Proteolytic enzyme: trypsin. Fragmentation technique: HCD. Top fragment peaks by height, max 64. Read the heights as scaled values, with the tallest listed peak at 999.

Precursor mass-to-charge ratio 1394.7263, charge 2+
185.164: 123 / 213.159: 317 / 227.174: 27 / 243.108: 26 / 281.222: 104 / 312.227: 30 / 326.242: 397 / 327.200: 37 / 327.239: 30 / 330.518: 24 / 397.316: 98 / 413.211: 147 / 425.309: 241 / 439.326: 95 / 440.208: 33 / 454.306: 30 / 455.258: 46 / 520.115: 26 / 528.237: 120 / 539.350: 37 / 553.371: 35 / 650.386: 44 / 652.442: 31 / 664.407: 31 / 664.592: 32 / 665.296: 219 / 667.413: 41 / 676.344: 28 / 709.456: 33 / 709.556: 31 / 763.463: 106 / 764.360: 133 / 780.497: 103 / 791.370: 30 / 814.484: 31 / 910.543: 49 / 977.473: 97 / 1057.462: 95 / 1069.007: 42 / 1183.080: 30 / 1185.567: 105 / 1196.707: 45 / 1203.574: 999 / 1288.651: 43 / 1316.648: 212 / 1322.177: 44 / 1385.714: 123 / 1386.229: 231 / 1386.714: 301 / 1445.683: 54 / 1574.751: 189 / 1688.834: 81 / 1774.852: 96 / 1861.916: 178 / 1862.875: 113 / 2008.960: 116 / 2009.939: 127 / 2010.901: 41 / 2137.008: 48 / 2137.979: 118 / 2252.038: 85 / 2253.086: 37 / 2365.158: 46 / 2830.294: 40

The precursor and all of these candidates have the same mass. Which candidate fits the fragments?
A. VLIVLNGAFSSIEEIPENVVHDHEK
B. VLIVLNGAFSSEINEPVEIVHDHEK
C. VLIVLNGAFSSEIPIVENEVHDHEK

Candidate A.

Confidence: confident, 99%
Interpreted peaks: 413.211: y3+, 528.237: y4+, 665.296: y5+, 764.360: y6+, 977.473: y8+, 1203.574: y10+, 1316.648: y11+, 1445.683: y12+, 1574.751: y13+, 1774.852: y15+, 2008.960: y17+, 2137.008: y19+, 1069.007: y19++, 1288.651: y23++, 213.159: b2+, 326.242: b3+, 425.309: b4+, 652.442: b6+, 709.456: b7+, 780.497: b8+, 1185.567: y10-H2O+, 763.463: b8-NH3+, 910.543: b9-NH3+, 1196.707: b12-H2O+, 185.164: a2+, 397.316: a4+, 1385.714: prec-H2O++, 1386.229: prec-NH3++, 227.174: int. LI, 243.108: int. NGA, 327.200: int. VLN, 439.326: int. LIVL